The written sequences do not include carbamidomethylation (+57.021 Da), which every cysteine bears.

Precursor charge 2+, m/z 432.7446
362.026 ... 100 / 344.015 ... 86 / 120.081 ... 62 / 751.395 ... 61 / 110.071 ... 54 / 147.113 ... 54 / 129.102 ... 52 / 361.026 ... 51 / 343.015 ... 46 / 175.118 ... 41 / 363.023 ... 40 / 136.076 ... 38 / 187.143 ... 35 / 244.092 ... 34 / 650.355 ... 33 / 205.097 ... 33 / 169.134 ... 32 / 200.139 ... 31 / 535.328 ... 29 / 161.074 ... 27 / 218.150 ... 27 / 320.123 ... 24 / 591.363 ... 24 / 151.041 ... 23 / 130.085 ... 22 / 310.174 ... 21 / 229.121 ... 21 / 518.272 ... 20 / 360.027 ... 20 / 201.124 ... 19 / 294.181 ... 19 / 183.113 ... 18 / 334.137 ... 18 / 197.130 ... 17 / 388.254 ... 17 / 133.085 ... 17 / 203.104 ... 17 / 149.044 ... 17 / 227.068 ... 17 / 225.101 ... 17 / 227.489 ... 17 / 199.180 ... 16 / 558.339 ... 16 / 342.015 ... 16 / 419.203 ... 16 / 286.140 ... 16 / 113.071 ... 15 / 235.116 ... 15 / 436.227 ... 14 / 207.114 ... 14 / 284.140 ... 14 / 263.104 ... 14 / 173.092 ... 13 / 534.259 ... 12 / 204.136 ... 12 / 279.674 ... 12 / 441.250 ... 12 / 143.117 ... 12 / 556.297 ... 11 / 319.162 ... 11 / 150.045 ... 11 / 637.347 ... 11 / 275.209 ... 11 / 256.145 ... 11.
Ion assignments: 147.11 (y1 +K); 218.15 (y2 +A); 388.25 (y4 +GL); 535.33 (y5 +F); 650.36 (y6 +D); 751.40 (y7 +T); 534.26 (b5); 129.10 (y1-H2O); 130.09 (y1-NH3); 200.14 (y2-H2O); 201.12 (y2-NH3); 197.13 (b2-H2O); 187.14 (a2); 320.12 (internal DFG); 120.08 (imm. F)
Candidates:
  ITDFGLAK: almost certain
Modified residues: none
Molecular formula: C40H65N9O12
Calculated monoisotopic mass: 863.4753 Da
Precursor error: -0.7 ppm
Intensity explained: 30%
Bond coverage: 7 of 7
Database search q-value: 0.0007
From protein: Receptor protein-tyrosine kinase (EGFR, A0A3Q1MHB0)
Position in protein: 853-860
Precursor neutral mass: 863.475 Da
Order taken from the database: none

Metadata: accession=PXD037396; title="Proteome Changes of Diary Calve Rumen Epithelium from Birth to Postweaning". Biological source: Bos taurus. Recorded for this sample: strain: Holstein; material: rumen epithelium. Protein digestion was performed with trypsin. Mass spectrometer Q Exactive HF, fragmentation HCD.